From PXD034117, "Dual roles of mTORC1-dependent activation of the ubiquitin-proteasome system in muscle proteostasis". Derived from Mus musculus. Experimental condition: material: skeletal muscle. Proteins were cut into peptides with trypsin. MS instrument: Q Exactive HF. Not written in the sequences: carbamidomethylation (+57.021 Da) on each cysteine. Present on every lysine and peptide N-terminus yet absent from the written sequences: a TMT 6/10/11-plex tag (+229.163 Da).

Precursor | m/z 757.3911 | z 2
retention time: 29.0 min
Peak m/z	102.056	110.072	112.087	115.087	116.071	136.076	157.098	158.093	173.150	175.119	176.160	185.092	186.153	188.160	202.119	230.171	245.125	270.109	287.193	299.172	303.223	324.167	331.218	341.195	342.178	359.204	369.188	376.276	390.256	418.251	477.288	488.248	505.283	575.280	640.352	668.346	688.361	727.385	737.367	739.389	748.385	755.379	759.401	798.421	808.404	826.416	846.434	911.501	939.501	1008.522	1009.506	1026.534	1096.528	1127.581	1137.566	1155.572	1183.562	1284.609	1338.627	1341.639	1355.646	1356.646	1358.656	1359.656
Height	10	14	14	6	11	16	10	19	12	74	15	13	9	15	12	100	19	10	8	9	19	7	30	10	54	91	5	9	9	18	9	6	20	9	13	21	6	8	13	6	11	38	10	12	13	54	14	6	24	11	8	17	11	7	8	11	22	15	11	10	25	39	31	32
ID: TSSYSALSEPSR (confidence 0.99)
Modified residues: only the fixed ones
Molecular formula: C61[13C]4H105N16[15N]O24
Mass error: +3.5 ppm
Share of listed intensity explained: 74%
Bonds covered: 10 of 11
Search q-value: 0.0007
From protein: Enoyl-[acyl-carrier-protein] reductase, mitochondrial (Mecr, Q9DCS3)
Position in protein: 31-42
Precursor neutral mass: 1512.768 Da
Peptide ends: one end was not made by the enzyme
Order not shown by the fragments: P10-S11
Annotation: immonium E 102.056 | immonium R-NH3 112.087 | immonium Y 136.076 | internal PS-CO 157.098 | y1-NH3 158.093 | y1 175.119 | internal PS 185.092 | cleaved tag 230.171 | y2-NH3 245.125 | a1 303.223 | b1 331.218 | y3-H2O 341.195 | y3-NH3 342.178 | y3 359.204 | a2 390.256 | b2 418.251 | a3 477.288 | y4 488.248 | b3 505.283 | y5 575.280 | a4 640.352 | b4 668.346 | y6 688.361 | a5 727.385 | b5-H2O 737.367 | precursor-H2O++ 748.385 | b5 755.379 | y7 759.401 | a6 798.421 | b6-H2O 808.404 | b6 826.416 | y8 846.434 | a7 911.501 | b7 939.501 | b8-H2O 1008.522 | y9 1009.506 | b8 1026.534 | y10 1096.528 | a9 1127.581 | b9-H2O 1137.566 | b9 1155.572 | y11 1183.562